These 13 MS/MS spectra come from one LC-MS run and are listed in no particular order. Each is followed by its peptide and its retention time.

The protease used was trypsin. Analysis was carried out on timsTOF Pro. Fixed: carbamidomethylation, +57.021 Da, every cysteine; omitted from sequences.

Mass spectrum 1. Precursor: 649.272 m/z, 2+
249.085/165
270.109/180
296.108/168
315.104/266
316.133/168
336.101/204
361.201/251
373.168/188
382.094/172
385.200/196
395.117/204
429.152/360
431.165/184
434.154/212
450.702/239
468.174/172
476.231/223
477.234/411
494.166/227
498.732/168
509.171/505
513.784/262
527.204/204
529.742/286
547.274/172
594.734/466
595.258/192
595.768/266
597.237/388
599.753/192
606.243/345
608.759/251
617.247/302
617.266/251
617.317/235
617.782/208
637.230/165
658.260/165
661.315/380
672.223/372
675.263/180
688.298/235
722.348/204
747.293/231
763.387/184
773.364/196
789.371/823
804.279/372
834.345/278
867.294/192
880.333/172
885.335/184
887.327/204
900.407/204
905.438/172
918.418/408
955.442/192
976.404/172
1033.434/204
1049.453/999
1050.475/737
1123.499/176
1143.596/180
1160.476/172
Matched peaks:
476.231: y4
547.274: y5
661.315: y6
789.371: y7
918.418: y8
1049.453: y9
509.171: b4
637.230: b5
900.407: y8-H2O
450.702: y8-H2O(2+)
316.133: b3-CH4SO
Top candidate: TM(ox)MEQNADDVK
Posterior probability: 0.99
tR = 1.5 min

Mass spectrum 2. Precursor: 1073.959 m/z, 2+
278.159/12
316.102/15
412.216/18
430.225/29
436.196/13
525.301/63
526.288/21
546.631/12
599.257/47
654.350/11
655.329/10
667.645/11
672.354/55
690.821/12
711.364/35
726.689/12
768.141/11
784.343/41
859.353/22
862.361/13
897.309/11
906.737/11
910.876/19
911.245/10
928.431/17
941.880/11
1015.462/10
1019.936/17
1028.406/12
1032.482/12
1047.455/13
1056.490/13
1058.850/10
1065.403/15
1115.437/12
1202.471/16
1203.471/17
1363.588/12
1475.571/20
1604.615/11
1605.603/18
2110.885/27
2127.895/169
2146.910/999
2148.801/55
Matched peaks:
436.196: y3
599.257: y4
784.343: y6
1028.406: y8
1115.437: y9
1202.471: y10
1475.571: y13
1604.615: y14
859.353: y15(2+)
430.225: b4
672.354: b6
1032.482: b10
1363.588: b13
412.216: b4-H2O
525.301: b5-H2O
526.288: b5-NH3
654.350: b6-H2O
655.329: b6-NH3
711.364: b7-H2O
928.431: b9-NH3
1015.462: b10-NH3
2146.910: prec
1203.471: y10 M+1
Top candidate: NTLTIEGSESSDEGQYTCR
Posterior probability: 0.99
tR = 39.5 min

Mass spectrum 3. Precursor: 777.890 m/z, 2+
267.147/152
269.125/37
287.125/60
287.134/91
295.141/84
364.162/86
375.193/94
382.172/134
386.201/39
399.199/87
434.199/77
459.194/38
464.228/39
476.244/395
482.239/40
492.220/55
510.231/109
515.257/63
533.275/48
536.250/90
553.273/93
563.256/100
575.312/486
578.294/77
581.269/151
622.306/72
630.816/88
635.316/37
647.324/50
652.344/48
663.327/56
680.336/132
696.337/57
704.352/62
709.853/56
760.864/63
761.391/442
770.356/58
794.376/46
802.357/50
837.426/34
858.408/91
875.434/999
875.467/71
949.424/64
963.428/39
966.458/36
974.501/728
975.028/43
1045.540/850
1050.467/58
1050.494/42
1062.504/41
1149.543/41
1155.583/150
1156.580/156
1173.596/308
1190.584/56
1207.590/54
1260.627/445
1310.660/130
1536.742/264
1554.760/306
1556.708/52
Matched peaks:
375.193: y3
476.244: y4
575.312: y5
761.391: y6
875.434: y7
974.501: y8
1045.540: y9
1173.596: y10
1260.627: y11
630.816: y11(2+)
704.352: y12(2+)
295.141: b2
382.172: b3
510.231: b4
581.269: b5
680.336: b6
794.376: b7
287.134: y2-NH3
858.408: y7-NH3
1155.583: y10-H2O
578.294: y10-H2O(2+)
622.306: y11-NH3(2+)
364.162: b3-H2O
492.220: b4-H2O
563.256: b5-H2O
963.428: b8-NH3
1062.504: b9-NH3
267.147: a2
482.239: a4
553.273: a5
652.344: a6
1554.760: prec
386.201: int(SQAV)
434.199: int(FSQA)
1156.580: y10-H2O M+1
Top candidate: FFSQAVNWVTAER
Posterior probability: 0.99
tR = 71.6 min

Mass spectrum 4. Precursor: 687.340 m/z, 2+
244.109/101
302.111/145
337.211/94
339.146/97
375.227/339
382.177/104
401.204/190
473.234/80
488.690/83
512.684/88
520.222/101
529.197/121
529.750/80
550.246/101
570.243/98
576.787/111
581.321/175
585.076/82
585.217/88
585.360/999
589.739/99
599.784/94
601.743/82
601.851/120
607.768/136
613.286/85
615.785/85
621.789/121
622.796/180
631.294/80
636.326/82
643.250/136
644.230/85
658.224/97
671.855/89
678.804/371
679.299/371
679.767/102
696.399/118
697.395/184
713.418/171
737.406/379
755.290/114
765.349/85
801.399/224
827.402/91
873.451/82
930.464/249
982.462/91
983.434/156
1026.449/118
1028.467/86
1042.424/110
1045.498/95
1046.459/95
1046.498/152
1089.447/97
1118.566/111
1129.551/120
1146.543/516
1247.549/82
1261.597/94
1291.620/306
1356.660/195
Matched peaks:
375.227: y3
585.360: y5
713.418: y6
873.451: y7
930.464: y8
1045.498: y9
1146.543: y10
1028.467: y9-NH3
621.789: y11-H2O(2+)
643.250: b6-H2O
644.230: b6-NH3
Top candidate: INTDGCQPILDK
Posterior probability: 0.99
tR = 32.4 min

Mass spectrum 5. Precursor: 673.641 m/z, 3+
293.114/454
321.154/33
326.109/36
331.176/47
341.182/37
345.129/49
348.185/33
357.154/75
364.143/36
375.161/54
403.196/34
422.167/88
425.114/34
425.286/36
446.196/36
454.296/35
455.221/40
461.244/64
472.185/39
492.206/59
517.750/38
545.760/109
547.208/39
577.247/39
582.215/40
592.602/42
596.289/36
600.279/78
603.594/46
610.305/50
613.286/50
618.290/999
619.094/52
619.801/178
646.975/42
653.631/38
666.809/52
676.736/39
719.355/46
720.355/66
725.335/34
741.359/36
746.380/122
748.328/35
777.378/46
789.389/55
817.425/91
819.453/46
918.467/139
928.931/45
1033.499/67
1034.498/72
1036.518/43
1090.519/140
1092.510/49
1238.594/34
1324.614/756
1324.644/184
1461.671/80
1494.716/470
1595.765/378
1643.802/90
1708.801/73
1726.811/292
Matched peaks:
422.167: y3
618.290: y5
746.380: y6
817.425: y7
918.467: y8
1033.499: y9
1090.519: y10
545.760: y10(2+)
1324.614: y12
719.355: y13(2+)
1494.716: y14
1595.765: y15
1726.811: y16
293.114: b2
582.215: b5
600.279: y5-H2O
789.389: y15-H2O(2+)
1708.801: y16-H2O
403.196: int(MTGI)
472.185: int(PVCD)
1034.498: y9 M+1
Top candidate: YEMTGISFGDTAKPVCDK
Posterior probability: 0.99
tR = 53.2 min

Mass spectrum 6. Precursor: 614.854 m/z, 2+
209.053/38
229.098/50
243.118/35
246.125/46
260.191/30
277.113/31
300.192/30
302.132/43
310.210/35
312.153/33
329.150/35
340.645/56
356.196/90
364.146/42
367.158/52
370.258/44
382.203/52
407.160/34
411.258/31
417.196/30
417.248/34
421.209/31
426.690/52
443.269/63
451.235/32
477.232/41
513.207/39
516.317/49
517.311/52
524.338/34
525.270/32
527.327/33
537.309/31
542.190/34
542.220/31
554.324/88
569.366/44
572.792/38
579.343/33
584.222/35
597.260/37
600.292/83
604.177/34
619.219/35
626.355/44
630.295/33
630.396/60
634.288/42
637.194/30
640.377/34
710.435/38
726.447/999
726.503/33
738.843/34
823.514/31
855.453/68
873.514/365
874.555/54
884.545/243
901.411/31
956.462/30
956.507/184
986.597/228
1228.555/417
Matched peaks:
417.248: y3
516.317: y4
726.447: y6
873.514: y7
986.597: y8
356.196: b3
310.210: int(PIV)
Top candidate: NQLFPIVELR
Posterior probability: 0.98
tR = 76.2 min

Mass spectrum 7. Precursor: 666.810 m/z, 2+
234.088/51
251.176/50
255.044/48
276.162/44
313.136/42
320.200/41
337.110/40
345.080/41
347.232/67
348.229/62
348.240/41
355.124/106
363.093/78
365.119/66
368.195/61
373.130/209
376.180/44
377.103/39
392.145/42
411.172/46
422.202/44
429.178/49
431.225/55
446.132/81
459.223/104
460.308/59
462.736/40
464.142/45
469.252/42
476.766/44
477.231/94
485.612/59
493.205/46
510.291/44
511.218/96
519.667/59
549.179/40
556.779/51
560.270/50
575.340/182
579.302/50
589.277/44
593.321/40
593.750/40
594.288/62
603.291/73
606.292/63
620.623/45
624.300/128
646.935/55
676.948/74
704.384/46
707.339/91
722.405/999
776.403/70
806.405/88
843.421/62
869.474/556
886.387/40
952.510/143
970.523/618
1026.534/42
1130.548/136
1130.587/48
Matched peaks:
347.232: y3
460.308: y4
575.340: y5
722.405: y6
869.474: y7
970.523: y8
1130.548: y9
363.093: b3
464.142: b4
704.384: y6-H2O
952.510: y8-H2O
476.766: y8-H2O(2+)
556.779: y9-H2O(2+)
345.080: b3-H2O
446.132: b4-H2O
477.231: int(FDLT)
511.218: int(TFFD)
Top candidate: SDCTFFDLTVK
Posterior probability: 0.99
tR = 71.2 min

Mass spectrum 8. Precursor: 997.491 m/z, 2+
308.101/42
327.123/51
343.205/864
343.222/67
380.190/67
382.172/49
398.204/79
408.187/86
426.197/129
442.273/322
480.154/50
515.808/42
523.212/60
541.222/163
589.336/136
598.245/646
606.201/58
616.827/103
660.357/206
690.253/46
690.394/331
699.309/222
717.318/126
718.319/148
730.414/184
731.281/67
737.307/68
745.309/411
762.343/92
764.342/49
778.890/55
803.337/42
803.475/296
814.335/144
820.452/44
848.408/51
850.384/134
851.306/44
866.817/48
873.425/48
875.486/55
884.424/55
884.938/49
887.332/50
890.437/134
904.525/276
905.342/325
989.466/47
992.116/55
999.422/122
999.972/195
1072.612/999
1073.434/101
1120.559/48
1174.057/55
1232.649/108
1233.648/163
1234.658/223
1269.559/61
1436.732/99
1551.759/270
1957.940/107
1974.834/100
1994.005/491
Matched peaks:
343.205: y3
442.273: y4
589.336: y5
690.394: y6
803.475: y7
904.525: y8
1072.612: y10
1232.649: y11
616.827: y11(2+)
1436.732: y13
1551.759: y14
762.343: b7
426.197: b4-NH3
541.222: b5-NH3
598.245: b6-NH3
745.309: b7-NH3
905.342: b8-NH3
1073.434: b10-NH3
480.154: int(DGFC)
1233.648: y11 M+1
1234.658: y11 M+2
Top candidate: QNTVDGFCPATLTFVPAR
Posterior probability: 0.99
tR = 87.8 min

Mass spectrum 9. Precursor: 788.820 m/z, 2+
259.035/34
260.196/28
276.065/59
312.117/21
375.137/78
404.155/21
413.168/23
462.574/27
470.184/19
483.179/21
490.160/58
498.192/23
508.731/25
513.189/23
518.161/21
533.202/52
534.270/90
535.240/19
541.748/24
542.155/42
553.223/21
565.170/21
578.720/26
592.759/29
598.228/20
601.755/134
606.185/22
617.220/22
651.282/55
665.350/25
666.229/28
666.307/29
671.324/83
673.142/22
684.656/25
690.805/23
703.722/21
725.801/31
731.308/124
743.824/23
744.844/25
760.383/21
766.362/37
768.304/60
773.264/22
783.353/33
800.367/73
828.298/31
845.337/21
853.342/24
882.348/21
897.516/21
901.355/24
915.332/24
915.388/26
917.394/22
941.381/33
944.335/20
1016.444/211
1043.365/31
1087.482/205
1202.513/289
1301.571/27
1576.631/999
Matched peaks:
260.196: y2
534.270: y4
671.324: y5
800.367: y6
915.388: y7
1016.444: y8
508.731: y8(2+)
1087.482: y9
1202.513: y10
601.755: y10(2+)
1301.571: y11
651.282: y11(2+)
731.308: y12(2+)
276.065: b2
375.137: b3
490.160: b4
1043.365: b9
783.353: y6-NH3
535.240: y9-H2O(2+)
592.759: y10-H2O(2+)
513.189: b9-H2O(2+)
1576.631: prec
483.179: int(TDEH)
Top candidate: DCVDATDEHNCLK
Posterior probability: 0.99
tR = 17.0 min

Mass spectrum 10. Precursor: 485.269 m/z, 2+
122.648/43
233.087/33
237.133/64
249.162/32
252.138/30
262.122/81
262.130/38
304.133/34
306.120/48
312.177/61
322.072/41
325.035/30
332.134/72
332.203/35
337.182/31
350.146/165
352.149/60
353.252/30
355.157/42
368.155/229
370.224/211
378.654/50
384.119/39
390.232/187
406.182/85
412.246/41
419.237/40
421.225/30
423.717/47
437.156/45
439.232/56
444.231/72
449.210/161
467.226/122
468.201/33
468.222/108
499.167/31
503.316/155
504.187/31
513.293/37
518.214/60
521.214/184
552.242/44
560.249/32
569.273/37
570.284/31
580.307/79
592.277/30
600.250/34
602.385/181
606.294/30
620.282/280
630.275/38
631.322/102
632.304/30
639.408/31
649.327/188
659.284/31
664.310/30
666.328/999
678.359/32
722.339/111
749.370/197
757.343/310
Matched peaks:
390.232: y4
503.316: y5
602.385: y6
370.224: y7(2+)
368.155: b3
467.226: b4
580.307: b5
350.146: b3-H2O
449.210: b4-H2O
649.327: b6-H2O
Top candidate: ETHVISVGK
Posterior probability: 0.99
tR = 7.8 min

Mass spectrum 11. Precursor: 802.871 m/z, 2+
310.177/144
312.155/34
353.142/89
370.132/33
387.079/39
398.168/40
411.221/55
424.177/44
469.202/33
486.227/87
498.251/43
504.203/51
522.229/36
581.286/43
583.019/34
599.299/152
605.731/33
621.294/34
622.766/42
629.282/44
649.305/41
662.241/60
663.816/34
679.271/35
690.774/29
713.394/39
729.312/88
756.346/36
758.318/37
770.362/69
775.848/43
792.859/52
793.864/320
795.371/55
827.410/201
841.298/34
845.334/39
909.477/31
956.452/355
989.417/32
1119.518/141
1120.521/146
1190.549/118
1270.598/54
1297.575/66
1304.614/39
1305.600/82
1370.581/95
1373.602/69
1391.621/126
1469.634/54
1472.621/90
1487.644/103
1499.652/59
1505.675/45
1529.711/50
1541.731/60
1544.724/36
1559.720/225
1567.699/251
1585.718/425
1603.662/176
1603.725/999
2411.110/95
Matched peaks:
310.177: y2
411.221: y3
498.251: y4
599.299: y5
827.410: y7
956.452: y8
1119.518: y9
1190.549: y10
1304.614: y11
1391.621: y12
1505.675: y13
486.227: b5
581.286: y5-H2O
1373.602: y12-H2O
1487.644: y13-H2O
398.168: b4-NH3
469.202: b5-NH3
989.417: b9-NH3
793.864: prec-H2O(2+)
1120.521: y9 M+1
Top candidate: VNSNAYEDITSTYK
Posterior probability: 0.99
tR = 45.1 min

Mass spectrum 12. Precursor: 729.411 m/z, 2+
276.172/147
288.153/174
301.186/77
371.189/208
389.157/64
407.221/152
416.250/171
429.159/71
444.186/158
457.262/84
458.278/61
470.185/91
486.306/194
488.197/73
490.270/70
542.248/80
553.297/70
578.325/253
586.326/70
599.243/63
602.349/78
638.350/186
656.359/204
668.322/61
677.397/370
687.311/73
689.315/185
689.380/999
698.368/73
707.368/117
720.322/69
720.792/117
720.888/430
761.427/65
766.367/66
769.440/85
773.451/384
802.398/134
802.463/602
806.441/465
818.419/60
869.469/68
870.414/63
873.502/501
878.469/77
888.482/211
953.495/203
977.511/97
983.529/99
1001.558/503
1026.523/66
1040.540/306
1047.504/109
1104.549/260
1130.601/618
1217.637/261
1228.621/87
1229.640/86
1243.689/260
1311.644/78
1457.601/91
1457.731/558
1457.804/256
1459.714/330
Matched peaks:
301.186: y3
602.349: y6
689.380: y7
802.463: y8
873.502: y9
1001.558: y10
1130.601: y11
1243.689: y12
457.262: b4
656.359: b6
769.440: b7
638.350: b6-H2O
288.153: int(SLS)
371.189: int(IEQ)
Top candidate: TLIEQAISLSTGPK
Posterior probability: 0.99
Another precursor seems to contribute: ETSTSFEVGLNFK (2+), giving y5 578.325, y6 677.397, y7 806.441, y9 1040.540, y11 1228.621
tR = 66.7 min

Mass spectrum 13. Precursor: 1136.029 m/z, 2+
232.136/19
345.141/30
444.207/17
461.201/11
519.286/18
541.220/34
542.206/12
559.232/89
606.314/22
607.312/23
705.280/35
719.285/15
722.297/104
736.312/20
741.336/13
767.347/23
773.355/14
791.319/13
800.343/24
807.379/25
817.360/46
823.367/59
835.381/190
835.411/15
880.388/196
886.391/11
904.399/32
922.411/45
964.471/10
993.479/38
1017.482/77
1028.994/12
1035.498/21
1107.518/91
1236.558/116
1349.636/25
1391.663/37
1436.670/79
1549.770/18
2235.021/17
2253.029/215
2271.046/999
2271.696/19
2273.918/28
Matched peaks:
232.136: y2
519.286: y5
606.314: y6
823.367: y8
880.388: y9
993.479: y10
1107.518: y11
1236.558: y12
1349.636: y13
1436.670: y14
1549.770: y15
345.141: b3
444.207: b4
559.232: b5
722.297: b6
835.381: b7
922.411: b8
1035.498: b9
1391.663: b12
541.220: b5-H2O
542.206: b5-NH3
705.280: b6-NH3
817.360: b7-H2O
904.399: b8-H2O
1017.482: b9-H2O
2271.046: prec
Top candidate: TNEVDYISIENLGGCSSTVGR
Posterior probability: 0.99
tR = 70.1 min